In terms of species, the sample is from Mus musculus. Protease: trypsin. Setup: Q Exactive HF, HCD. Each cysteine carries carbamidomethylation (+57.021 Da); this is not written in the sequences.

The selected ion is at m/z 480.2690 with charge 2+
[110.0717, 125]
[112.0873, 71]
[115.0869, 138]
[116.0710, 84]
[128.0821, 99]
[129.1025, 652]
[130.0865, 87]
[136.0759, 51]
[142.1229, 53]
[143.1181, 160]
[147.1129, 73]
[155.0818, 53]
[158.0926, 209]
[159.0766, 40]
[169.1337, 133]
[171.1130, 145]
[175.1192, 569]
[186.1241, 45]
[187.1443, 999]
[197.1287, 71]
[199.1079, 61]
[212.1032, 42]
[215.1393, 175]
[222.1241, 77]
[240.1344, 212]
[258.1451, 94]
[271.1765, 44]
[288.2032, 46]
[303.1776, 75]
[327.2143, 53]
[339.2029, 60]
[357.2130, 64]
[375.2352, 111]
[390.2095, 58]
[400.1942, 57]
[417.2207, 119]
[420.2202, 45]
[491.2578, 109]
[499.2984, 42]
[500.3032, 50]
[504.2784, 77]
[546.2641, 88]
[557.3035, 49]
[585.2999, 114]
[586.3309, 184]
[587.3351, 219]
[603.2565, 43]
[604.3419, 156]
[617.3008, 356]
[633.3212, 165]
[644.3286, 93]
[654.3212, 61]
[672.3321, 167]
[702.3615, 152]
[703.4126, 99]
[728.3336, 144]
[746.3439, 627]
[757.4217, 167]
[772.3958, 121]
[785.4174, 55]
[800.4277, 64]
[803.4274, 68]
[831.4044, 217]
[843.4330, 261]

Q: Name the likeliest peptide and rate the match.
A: VAREESLR (0.99)

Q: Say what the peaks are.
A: y1 at 175.1192 | y2 at 288.2032 | y3 at 375.2352 | y4 at 504.2784 | y5 at 633.3212 | b2 at 171.1130 | b3 at 327.2143 | b5 at 585.2999 | b6 at 672.3321 | b7 at 785.4174 | y1-NH3 at 158.0926 | y2-NH3 at 271.1765 | y6-NH3 at 772.3958 | y7-NH3 at 843.4330 | b6-H2O at 654.3212 | a2 at 143.1181 | a5 at 557.3035 | a7 at 757.4217 | immonium R-NH3 at 112.0873

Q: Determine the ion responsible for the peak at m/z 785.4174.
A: The signal at m/z 785.4174 is annotated b7: the first 7 residues (VAREESL), charge 1+.

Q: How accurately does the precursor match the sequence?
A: Expected m/z 480.2671; deviation +4.0 ppm.